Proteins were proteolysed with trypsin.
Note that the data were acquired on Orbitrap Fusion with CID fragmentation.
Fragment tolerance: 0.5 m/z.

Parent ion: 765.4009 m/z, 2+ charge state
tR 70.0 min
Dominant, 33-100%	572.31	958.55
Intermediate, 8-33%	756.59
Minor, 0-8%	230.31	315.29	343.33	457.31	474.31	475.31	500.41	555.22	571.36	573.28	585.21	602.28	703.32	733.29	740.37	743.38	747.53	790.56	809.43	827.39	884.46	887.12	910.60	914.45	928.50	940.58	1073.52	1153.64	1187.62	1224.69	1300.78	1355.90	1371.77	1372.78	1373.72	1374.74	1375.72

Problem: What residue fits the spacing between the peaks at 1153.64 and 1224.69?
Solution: The separation is 71.05, consistent with alanine (A) at residue mass 71.04.

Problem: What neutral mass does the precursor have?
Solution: Applying (m/z − 1.00728) × 2 yields 1528.787 Da.

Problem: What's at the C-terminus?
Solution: That is arginine (R).

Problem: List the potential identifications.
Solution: [TMT6plex]-LNDPASTPQAMR [99%]

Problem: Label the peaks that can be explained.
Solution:
602.28 → y5
958.55 → y9
1187.62 → y11
343.33 → b1
457.31 → b2
572.31 → b3
740.37 → b5
928.50 → b7
1153.64 → b9
1224.69 → b10
1355.90 → b11
910.60 → b7-H2O
756.59 → precursor-H2O^2
573.28 → b3 isotope